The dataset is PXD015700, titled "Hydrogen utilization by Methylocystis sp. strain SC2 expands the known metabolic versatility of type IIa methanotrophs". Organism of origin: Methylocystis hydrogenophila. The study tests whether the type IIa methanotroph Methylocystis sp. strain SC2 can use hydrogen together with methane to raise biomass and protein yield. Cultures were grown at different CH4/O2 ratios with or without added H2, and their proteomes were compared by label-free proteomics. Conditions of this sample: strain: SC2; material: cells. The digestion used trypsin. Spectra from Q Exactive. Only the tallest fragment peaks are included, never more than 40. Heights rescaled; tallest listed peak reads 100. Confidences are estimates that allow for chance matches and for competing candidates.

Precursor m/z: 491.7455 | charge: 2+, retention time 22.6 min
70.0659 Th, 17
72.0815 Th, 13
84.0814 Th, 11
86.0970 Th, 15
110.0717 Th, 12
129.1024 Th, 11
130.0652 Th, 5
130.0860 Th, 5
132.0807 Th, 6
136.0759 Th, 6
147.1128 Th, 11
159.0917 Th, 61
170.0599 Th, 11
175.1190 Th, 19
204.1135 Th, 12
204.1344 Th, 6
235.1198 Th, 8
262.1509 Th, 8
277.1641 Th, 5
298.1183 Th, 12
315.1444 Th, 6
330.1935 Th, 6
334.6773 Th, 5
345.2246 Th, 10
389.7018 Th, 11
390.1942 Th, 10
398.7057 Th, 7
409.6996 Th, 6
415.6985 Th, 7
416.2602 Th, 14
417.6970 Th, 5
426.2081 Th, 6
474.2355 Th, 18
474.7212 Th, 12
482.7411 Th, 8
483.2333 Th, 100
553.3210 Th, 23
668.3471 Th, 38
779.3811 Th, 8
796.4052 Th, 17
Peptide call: WQDHAGLR
Confidence: 99%
Not ruled out: none
Formula: C43H63N15O12 | Theoretical neutral mass: 981.4781 Da | Error: -1.6 ppm | Share of listed intensity explained: 67% | Backbone bonds with an ion: 6 of 7 | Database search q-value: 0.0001 | Observed mass: 981.476 Da
Ions assigned:
483.23,precursor-NH3++
159.09,immonium W
668.35,y6
553.32,y5
175.12,y1
796.41,y7
86.10,immonium L/I
416.26,y4
110.07,immonium H
298.12,b2-NH3
389.70,y7-H2O++
345.22,y3
390.19,y7-NH3++
482.74,precursor-H2O++
779.38,y7-NH3
398.71,y7++
315.14,b2
334.68,y6++
277.16,y5++